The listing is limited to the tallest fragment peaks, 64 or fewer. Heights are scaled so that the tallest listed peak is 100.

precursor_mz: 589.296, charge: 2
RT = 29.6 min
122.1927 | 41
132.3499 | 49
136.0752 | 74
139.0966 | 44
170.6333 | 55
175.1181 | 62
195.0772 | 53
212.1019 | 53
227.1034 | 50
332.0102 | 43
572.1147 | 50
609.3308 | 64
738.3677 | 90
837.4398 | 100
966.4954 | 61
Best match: NPEVEITYGR 0.99
Calculated monoisotopic mass: 1176.5775 Da | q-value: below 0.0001 | Order not fixed by the main ion series: N1-P2, I6-G9
Interpreted peaks:
122.1927 | 41 = ?
132.3499 | 49 = ?
136.0752 | 74 = Y immonium
139.0966 | 44 = ?
170.6333 | 55 = ?
175.1181 | 62 = y1
195.0772 | 53 = b2-NH3
212.1019 | 53 = b2
227.1034 | 50 = internal PE
332.0102 | 43 = ?
572.1147 | 50 = ?
609.3308 | 64 = y5
738.3677 | 90 = y6
837.4398 | 100 = y7
966.4954 | 61 = ?

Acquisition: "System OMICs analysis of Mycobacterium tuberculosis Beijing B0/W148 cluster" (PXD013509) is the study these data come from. Material from Mycobacterium tuberculosis was analysed. Experimental condition: material: cells; medium: Middlebrook 7H9 with OADC; extract: whole-cell lysate, in-gel trypsin digest. Proteins were digested with trypsin. Measured on Q Exactive.